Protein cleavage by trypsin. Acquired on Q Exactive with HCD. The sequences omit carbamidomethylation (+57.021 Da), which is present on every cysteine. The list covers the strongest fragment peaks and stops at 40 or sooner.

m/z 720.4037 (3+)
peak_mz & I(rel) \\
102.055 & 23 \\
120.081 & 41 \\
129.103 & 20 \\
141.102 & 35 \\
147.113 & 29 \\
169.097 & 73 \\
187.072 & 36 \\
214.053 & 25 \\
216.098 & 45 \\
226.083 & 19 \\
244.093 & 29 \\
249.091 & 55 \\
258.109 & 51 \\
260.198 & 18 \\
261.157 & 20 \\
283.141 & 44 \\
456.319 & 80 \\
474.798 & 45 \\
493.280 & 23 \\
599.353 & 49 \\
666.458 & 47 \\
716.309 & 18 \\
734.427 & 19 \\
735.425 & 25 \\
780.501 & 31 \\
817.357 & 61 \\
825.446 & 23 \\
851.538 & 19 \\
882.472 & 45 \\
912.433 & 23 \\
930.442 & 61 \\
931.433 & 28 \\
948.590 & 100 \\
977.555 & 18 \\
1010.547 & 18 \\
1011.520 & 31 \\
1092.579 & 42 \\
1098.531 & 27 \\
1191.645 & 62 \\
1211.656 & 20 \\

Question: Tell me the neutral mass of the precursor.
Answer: It is 2158.189 Da, since (m/z − 1.00728) × 3 gives that value.

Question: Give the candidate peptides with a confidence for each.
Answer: TPSTDLSDIPALPANPIPVIK
Posterior probability: 99%
Not ruled out: n/a

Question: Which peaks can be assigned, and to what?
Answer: [(129.10, "y_1-H2O"), (147.11, "y_1"), (260.20, "y_2"), (283.14, "internal PAN"), (456.32, "y_4"), (474.80, "y_9^2"), (493.28, "internal PANPI"), (666.46, "y_6"), (780.50, "y_7"), (817.36, "b_8"), (851.54, "y_8"), (912.43, "b_9-H2O"), (930.44, "b_9"), (948.59, "y_9"), (1098.53, "b_11")]

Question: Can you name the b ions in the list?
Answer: b8, b9 and b11.

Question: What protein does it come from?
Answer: polynucleotide adenylyltransferase (O73841, Gallus gallus), residues 592 to 612.

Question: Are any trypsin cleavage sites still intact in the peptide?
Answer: Zero.